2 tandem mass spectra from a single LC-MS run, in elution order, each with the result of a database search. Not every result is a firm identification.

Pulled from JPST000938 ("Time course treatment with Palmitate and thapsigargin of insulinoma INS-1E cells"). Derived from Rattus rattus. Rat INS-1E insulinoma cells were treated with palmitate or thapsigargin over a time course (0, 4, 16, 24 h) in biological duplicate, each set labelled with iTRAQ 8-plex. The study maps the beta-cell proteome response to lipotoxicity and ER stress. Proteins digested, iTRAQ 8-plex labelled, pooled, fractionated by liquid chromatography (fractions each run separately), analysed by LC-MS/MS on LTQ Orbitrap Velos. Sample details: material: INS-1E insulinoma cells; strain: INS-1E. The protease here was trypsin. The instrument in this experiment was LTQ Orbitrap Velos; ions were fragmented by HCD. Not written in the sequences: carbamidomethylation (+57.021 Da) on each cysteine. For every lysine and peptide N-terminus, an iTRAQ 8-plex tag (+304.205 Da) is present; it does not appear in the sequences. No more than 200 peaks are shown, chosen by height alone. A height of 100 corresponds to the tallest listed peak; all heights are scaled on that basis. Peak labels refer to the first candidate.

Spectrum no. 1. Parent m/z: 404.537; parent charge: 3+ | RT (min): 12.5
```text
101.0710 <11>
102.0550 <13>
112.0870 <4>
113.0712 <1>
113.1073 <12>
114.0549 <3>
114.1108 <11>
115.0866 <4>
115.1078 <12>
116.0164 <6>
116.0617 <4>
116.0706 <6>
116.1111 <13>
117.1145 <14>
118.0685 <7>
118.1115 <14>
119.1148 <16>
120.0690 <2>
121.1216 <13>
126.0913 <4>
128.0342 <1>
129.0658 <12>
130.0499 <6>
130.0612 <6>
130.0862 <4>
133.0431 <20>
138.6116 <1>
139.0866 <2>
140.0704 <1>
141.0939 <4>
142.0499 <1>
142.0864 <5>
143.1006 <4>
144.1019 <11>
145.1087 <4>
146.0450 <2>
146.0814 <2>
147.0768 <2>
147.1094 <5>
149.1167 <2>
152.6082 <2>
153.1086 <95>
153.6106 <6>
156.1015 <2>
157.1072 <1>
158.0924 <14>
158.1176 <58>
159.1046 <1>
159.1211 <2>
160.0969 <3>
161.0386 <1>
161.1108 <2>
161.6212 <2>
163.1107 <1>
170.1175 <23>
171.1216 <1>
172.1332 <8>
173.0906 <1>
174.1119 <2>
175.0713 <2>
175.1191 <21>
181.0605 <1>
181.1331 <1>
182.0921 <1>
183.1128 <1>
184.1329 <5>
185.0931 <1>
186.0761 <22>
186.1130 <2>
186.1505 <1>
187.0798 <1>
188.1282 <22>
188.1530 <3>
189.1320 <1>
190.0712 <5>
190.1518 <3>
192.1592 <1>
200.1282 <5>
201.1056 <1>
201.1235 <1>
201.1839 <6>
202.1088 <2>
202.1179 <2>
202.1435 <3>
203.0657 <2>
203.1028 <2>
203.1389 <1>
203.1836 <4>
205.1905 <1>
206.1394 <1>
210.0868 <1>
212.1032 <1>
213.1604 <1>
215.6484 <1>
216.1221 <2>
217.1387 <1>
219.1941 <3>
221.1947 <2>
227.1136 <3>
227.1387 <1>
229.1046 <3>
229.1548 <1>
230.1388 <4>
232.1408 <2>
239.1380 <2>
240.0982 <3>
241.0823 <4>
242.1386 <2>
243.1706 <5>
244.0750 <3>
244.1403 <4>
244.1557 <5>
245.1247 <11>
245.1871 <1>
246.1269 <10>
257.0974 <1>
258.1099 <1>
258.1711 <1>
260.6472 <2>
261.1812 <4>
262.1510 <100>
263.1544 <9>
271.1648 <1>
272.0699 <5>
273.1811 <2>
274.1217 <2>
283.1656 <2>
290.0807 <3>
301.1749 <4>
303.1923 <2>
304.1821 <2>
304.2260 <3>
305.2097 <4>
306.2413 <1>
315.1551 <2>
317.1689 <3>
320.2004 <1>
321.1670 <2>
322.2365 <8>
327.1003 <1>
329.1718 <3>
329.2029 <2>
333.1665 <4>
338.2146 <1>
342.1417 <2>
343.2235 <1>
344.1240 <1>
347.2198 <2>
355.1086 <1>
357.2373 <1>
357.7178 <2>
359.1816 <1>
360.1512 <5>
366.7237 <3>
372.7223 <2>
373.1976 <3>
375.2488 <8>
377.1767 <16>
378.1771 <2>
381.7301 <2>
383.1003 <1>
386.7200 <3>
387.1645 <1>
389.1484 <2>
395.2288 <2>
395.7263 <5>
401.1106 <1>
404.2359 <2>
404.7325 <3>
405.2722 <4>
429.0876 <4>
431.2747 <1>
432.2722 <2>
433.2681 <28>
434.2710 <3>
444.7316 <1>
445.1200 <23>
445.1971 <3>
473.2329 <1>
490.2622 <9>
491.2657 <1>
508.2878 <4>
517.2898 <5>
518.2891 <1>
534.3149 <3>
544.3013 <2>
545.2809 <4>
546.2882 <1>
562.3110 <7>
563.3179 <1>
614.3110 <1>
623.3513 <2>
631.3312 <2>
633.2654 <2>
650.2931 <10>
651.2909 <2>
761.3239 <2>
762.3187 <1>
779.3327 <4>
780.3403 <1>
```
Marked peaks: nothing assigned
Peptide call: unassigned
Observed mass: 1210.589 Da

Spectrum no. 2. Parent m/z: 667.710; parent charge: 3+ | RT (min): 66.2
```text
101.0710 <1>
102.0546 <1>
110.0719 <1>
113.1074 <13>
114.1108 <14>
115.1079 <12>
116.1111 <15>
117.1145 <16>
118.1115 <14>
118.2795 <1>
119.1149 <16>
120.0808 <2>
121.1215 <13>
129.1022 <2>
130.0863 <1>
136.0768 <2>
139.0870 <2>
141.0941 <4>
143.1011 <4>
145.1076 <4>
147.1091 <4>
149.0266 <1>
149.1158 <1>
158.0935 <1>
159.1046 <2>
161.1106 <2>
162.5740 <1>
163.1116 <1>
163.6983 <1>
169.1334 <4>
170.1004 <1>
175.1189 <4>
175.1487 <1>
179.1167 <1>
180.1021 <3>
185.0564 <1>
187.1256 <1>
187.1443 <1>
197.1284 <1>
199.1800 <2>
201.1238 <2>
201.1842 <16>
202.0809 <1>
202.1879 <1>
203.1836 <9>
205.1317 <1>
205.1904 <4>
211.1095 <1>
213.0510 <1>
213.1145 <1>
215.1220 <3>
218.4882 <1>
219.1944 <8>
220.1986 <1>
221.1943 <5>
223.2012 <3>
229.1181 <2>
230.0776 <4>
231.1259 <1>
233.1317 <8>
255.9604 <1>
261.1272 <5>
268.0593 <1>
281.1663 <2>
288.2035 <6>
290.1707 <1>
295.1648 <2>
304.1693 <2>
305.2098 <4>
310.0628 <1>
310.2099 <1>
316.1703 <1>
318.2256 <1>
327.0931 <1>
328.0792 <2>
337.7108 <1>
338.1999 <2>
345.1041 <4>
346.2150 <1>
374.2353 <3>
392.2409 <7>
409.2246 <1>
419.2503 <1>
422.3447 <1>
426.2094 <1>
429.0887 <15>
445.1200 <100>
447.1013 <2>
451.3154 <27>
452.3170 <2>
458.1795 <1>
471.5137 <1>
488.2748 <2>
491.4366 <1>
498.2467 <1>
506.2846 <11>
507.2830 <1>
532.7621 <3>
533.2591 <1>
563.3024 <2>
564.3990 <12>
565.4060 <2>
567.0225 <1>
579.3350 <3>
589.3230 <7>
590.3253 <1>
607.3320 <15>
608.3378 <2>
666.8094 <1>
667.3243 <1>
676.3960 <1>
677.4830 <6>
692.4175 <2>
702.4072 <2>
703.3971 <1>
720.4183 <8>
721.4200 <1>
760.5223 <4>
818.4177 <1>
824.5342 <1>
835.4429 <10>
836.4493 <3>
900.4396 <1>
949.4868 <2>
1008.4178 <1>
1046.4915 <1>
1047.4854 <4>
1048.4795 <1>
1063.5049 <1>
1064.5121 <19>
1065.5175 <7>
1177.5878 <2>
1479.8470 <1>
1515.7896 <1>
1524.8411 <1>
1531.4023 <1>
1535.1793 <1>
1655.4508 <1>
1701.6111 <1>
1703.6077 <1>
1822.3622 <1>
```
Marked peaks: nothing assigned
Peptide call: unassigned
Observed mass: 2000.108 Da